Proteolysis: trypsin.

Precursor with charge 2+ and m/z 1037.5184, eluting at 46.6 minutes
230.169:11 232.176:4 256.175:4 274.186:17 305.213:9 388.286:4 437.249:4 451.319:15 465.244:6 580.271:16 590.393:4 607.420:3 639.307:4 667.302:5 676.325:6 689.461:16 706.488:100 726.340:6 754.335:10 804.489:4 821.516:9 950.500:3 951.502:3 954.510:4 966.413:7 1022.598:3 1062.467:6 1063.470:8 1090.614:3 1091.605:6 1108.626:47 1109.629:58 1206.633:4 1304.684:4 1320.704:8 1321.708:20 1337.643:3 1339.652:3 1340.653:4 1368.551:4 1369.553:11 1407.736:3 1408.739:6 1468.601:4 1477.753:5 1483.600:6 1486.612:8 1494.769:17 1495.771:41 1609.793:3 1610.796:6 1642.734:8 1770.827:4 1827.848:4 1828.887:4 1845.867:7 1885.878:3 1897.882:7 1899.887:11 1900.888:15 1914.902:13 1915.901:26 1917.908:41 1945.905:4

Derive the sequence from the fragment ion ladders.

The neutral mass calculated from the precursor m/z 1037.5184 and charge 2+ is 2073.022 Da.

From a start of water plus a proton (19.018), the y ions read from the C-terminal end:
y1 451.319: +432.301 = K(+304.21)
y2 607.420: +156.101 = R
y3 706.488: +99.068 = V
y4 821.516: +115.028 = D
y? 1108.626: +287.110 = possibly T + W (order not shown)
y? 1320.704: +212.078 = possibly D + P (order not shown)
y? 1407.736: +87.032 = S
y? 1494.769: +87.033 = S
y? 1609.793: +115.024 = D
Mass difference, last y ion to MH+: 464.24 = C(+57.02) with the terminal +304.21

b fragments, read from the N-terminus, starting with one proton (1.007):
b1 465.244: +464.237 = C(+57.02) with the terminal +304.21
b2 580.271: +115.027 = D
b3 667.302: +87.031 = S
b4 754.335: +87.033 = S
b6 966.413: +212.078 = possibly D + P (order not shown)
b? 1368.551: +402.138 = a gap that this step does not resolve
MH+ minus water minus the last b ion: 687.47 = a gap that this step does not resolve

That gives [TMTpro]-C[Carbamidomethyl]DSS[212.078][287.110]DVRK[TMTpro]; these steps do not settle the rest.

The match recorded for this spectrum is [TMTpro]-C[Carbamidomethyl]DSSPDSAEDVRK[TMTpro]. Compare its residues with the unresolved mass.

212.078: PD, 212.080 by calculation
287.110: SAE, 287.112 by calculation
Its calculated mass is 2073.029 Da, and the precursor gives 2073.022.

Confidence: very high
Peak identities:
- y1, 451.319
- y2, 607.420
- y3, 706.488
- y4, 821.516
- y7, 1108.626
- y9, 1320.704
- y10, 1407.736
- y11, 1494.769
- y12, 1609.793
- b1, 465.244
- b2, 580.271
- b3, 667.302
- b4, 754.335
- b6, 966.413
- b10, 1368.551
- y2-NH3, 590.393
- y3-NH3, 689.461
- y4-NH3, 804.489
- y7-H2O, 1090.614
- y7-NH3, 1091.605
- y8-NH3, 1206.633
- y11-NH3, 1477.753
- a1, 437.249
- a3, 639.307
- a4, 726.340
- VR internal, 256.175
- intact tag, 305.213
- y7 M+1, 1109.629
- y12 M+1, 1610.796